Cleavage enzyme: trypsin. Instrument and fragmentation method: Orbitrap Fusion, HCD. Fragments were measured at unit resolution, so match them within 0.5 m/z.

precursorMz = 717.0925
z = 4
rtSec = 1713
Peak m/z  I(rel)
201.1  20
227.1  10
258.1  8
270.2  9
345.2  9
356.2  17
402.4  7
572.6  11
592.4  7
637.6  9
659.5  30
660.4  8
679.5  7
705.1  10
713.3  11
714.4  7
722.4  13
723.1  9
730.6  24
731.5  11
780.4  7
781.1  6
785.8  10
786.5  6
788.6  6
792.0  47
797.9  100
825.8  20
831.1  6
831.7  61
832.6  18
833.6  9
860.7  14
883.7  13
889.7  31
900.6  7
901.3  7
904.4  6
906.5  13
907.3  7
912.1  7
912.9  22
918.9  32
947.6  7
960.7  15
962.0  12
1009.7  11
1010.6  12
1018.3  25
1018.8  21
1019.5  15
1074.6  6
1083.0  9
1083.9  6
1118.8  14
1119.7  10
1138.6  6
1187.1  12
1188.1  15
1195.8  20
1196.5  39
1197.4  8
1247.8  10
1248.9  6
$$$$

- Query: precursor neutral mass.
  The neutral mass is 2864.341 Da, from (m/z − 1.00728) × 4.

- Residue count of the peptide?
  Residues: 27.

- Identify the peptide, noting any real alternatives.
  LSSSTPEEPDHNKPVEGTETATRPATN, very high, 99%

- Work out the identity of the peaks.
  - b2, 201.1
- b3-H2O, 270.2
- y4, 402.4
- y6, 659.5
- y6 M+1, 660.4
- y14²⁺ or y20³⁺, 722.4
- y7, 730.6
- y7 M+1, 731.5
- y15²⁺, 786.5
- y8 or b8, 831.7
- a9, 900.6
- y9, 960.7
- b19²⁺ or y19²⁺, 1018.3
- y20²⁺, 1083.0
- y11, 1118.8
- y11 M+1, 1119.7
- y22²⁺, 1195.8
- y12, 1247.8
- y12 M+1, 1248.9

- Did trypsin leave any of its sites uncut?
  Count: 0.

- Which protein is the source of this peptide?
  Nodulin-related protein 2 (At1g13930, Q9XI93), residues 11 to 37; number of other genes with the same peptide: 1.

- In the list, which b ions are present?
  b2.